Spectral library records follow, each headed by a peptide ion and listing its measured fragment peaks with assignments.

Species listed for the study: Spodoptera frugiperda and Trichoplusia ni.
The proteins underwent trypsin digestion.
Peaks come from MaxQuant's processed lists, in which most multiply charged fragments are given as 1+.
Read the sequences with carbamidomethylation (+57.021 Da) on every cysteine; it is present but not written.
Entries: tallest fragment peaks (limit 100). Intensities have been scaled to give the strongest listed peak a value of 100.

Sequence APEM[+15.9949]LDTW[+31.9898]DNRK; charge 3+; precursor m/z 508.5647
732.324	100
851.401	38 (y6)
266.114	30
110.072	29
966.429	29 (y7)
141.102	28 (a2)
175.119	27
129.103	25 (y1-H2O)
212.103	25
195.076	22
417.258	21 (y3)
199.108	21
1388.646	20 (y11-CH4SO)
174.055	20
120.081	20
1079.513	19 (y8)
147.113	18 (y1)
532.285	18 (y4)
115.087	17
169.097	17 (b2)
136.076	17
227.103	17
1273.580	16
289.162	15
1162.548	15 (y9-CH4SO)
917.479	14
1452.643	14 (y11)
249.087	11
130.087	11 (y1-NH3)
259.074	11
1291.589	11 (y10-CH4SO)
374.138	10 (internal PEM[+15.9949])
143.082	10
197.129	10
801.422	10
1015.560	10
803.360	9
129.066	9
209.132	9 (y3++)
750.353	9 (y5)
185.092	9
167.081	8
832.382	8
169.134	8
226.119	8
157.097	8
146.060	8
910.400	8
614.300	8
224.103	7
183.055	7
213.087	7
187.144	7
173.092	7
903.423	7
830.453	7
244.166	6
635.269	6
283.141	6
601.344	6
277.086	6
321.156	6
630.338	6
240.098	6
319.113	6
215.139	6
1231.598	6
715.297	5
233.132	5
158.092	5
538.250	5
201.124	5
307.143	5
602.249	5 (internal PEM[+15.9949]LD)
303.214	5 (y2)
948.417	5 (y7-H2O)
678.297	5 (y10++)
816.400	4
488.261	4
196.061	4
613.777	4 (y9++)
902.445	4
1337.580	4 (y10-H2O)
202.050	4
329.146	4
974.460	4
145.097	4
201.087	4
183.113	4
1145.524	4
387.168	4
171.113	4
458.214	4
404.190	4
515.260	4 (y4-NH3)
229.117	4
516.292	4
475.240	3
1434.638	3 (y11-H2O)
217.082	3
Estimated confidence: 90%

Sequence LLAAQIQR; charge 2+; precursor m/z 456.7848
686.394	100 (y6)
120.081	80
199.180	70 (a2)
129.102	67
175.119	47 (y1)
615.357	27 (y5)
227.175	26 (b2)
534.215	17
110.072	15
271.140	14 (internal AAQ)
419.188	14
136.076	13
147.113	13
544.321	13 (y4)
157.133	13
290.145	12
799.477	11 (y7)
284.124	11
183.113	11
155.081	11
247.108	11
233.165	10
416.260	9 (y3)
185.128	8
130.086	8
286.151	8 (y2-NH3)
158.092	8 (y1-NH3)
681.282	8
244.165	8
413.166	7
197.128	6
115.087	6
215.139	5
384.225	5 (internal LAAQ)
200.103	5
298.213	5 (b3)
303.177	5 (y2)
270.648	5
347.194	4
129.066	4
631.367	4
143.081	4
242.150	4
653.366	4
399.236	4 (y3-NH3)
127.087	4
187.144	4
116.071	4
737.365	3
527.296	3 (y4-NH3)
800.492	3
401.177	3
540.288	3
112.087	3 (imm(R-NH3))
227.102	3
185.165	3
235.121	3
792.312	3
583.289	3
243.147	3
541.263	3
183.055	3
670.436	3
666.329	3
460.277	3
669.368	3 (y6-NH3)
440.220	3
226.118	3
213.087	3
157.097	3
155.118	3
231.149	2
173.092	2
699.360	2
357.168	2
159.077	2
183.149	2
591.317	2
187.071	2
231.115	2
810.322	2
245.076	2
492.258	2
195.113	2
343.164	2
172.107	2
145.097	2
212.103	2
226.154	2
130.050	2
199.108	2
234.145	2
225.121	2
412.219	2
730.323	2
783.510	2
738.391	2
223.156	2
439.238	2
801.365	2
Estimated confidence: 99%

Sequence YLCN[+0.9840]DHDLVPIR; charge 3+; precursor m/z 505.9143
136.076	100 (imm(Y))
120.081	41
385.256	35 (y3)
110.072	33 (imm(H))
249.160	27 (a2)
175.119	26 (y1)
173.129	18
597.408	17 (y5)
712.449	16
204.135	16
129.102	15
1239.582	15 (y10)
147.113	14
849.496	12 (y7)
201.123	11 (internal DL-CO)
187.144	9
691.288	9
643.176	9
130.086	8
565.310	8
484.324	8 (y4)
376.183	8
756.263	7
368.229	6 (y3-NH3)
133.043	6 (imm(C(cam)))
547.300	6
964.524	6 (y8)
253.094	6 (internal DH)
252.109	6
1221.559	6 (y10-H2O)
1352.665	6 (y11)
319.162	5
119.049	5
242.150	5
491.211	5
197.128	5 (internal VP)
434.215	5
855.335	5
131.118	4
368.122	4 (internal N[+0.9840]DH)
183.149	4 (internal PI-CO)
169.134	4 (internal VP-CO)
229.118	4 (internal DL)
215.139	4
244.166	4
199.181	4
157.134	4
277.155	4 (b2)
442.276	3
452.221	3
274.121	3 (internal LC)
233.165	3
351.175	3
1079.546	3 (y9)
185.165	3
159.092	3
294.181	3
211.145	3 (internal PI)
798.452	3
158.092	3 (y1-NH3)
201.086	3
216.099	3
185.129	3
428.252	3
186.123	3
391.092	3 (internal CN[+0.9840]D)
147.044	3
684.380	3
612.318	3
288.204	3 (y2)
500.159	3
217.137	3
173.093	3
703.373	3
358.172	3
143.118	2
483.143	2
225.099	2 (internal DH-CO)
626.159	2
694.373	2
390.721	2
170.060	2
1079.537	2
557.299	2
185.072	2
183.055	2
333.167	2
156.077	2
749.380	2
528.152	2 (internal CN[+0.9840]DH)
465.247	2 (internal HDLV)
670.393	2
783.344	2
185.092	2
696.366	2
174.055	2
234.124	2
602.248	2
804.380	2
183.113	2
Estimated confidence: 99%

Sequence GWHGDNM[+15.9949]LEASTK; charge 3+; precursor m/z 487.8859
733.268	100
110.072	93 (imm(H))
129.102	70 (y1-H2O)
535.273	69 (y5)
406.230	65 (y4)
750.294	64 (b7-CH4SO)
147.113	62 (y1)
705.275	56
517.265	44 (y5-H2O)
130.086	42 (y1-NH3)
818.357	42
248.161	41 (y2)
667.257	40 (b6)
335.192	39 (y3)
648.356	38 (y6)
650.230	34 (b6-NH3)
814.292	33 (b7)
722.300	30
791.424	28
197.129	26
216.114	24 (a2)
797.266	24 (b7-NH3)
132.081	23
175.119	19
1154.543	18 (y11-CH4SO)
136.076	17
761.330	16
715.256	16
230.150	15 (y2-H2O)
243.134	15 (internal LE)
199.180	14
790.421	14
507.196	14
215.139	12 (internal LE-CO)
130.065	12
575.259	12
129.066	12
234.099	11
424.154	11
553.216	11 (b5)
388.221	11 (y4-H2O)
344.132	11
530.305	10
282.145	10
244.108	10 (b2)
187.087	10
660.253	9
1017.489	9 (y10-CH4SO)
418.191	9
171.077	9
577.260	9
747.362	8
159.092	8 (y3-H2O++)
173.129	8
632.220	8
361.203	8
363.157	8 (b3-H2O)
270.108	8
310.113	8 (internal HGD)
120.081	8
366.647	8
227.175	8
438.192	8 (b4)
233.130	7
1000.459	7
694.369	7
196.145	7
578.247	7
731.392	7 (y7-CH4SO)
499.250	7
195.089	7 (internal HG)
863.375	6 (b8-CH4SO)
1362.614	6
577.775	6
298.097	6
183.077	6
947.400	6
513.212	6
169.134	6
242.114	6
1380.614	6
335.130	6
622.279	6
344.629	6
317.183	6 (y3-H2O)
569.251	6
992.422	5 (b9-CH4SO)
649.246	5 (b6-H2O)
155.081	5
143.081	5
964.424	5
622.231	5
201.123	5
379.845	5
423.679	5
591.232	5
592.287	5
639.257	5
314.170	5 (internal LEA)
441.682	5
Estimated confidence: 99%

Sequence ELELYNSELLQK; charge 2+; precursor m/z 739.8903
215.139	100 (a2)
197.129	56
243.134	49 (b2)
225.123	43 (b2-H2O)
136.076	39 (imm(Y))
147.113	38 (y1)
187.144	35
994.521	34 (y8)
354.166	32 (b3-H2O)
129.102	28 (y1-H2O)
831.463	27 (y7)
372.177	27 (b3)
388.255	24 (y3)
258.145	23 (y2-NH3)
130.086	21 (y1-NH3)
275.171	20 (y2)
501.340	17 (y4)
120.081	15
717.417	15 (y6)
257.161	14 (y2-H2O)
1107.599	14 (y9)
159.092	13
444.209	12 (internal NSEL)
293.131	12
230.077	11
331.125	10 (internal NSE)
110.072	10
1049.396	10
242.150	10 (internal LQ)
326.171	9
330.166	9 (internal SEL)
202.082	8 (internal NS)
249.160	8
1236.650	8 (y10)
169.134	8
246.181	7
175.119	7
129.066	7
1039.539	7
607.271	7
962.431	6
467.250	6 (b4-H2O)
630.388	6 (y5)
814.438	6 (y7-NH3)
977.493	6 (y8-NH3)
317.218	6
217.081	6 (internal SE)
240.134	6
427.183	5
421.246	5
498.235	5
557.294	5
143.118	5
343.162	5
201.123	4
590.248	4
439.257	4
815.425	4
1233.522	4
141.066	4
589.260	4
720.363	4
1035.485	4
186.124	4
239.151	4
312.154	4 (internal SEL-H2O)
130.050	4
849.410	4
148.061	4
157.134	4
227.176	4 (internal LL)
431.155	3
183.149	3
640.268	3
476.177	3
173.129	3
443.253	3 (internal SELL)
421.174	3
494.186	3 (internal YNSE)
675.335	3
1162.487	3
356.219	3 (internal LEL)
170.060	3
1021.401	3
185.129	3
171.113	3
540.266	3
430.301	3
199.181	3 (internal LL-CO)
613.260	3
426.199	3
353.219	3
216.098	3
170.117	3
703.335	3
627.282	3
968.506	2
185.165	2
572.236	2
562.252	2
Estimated confidence: 99%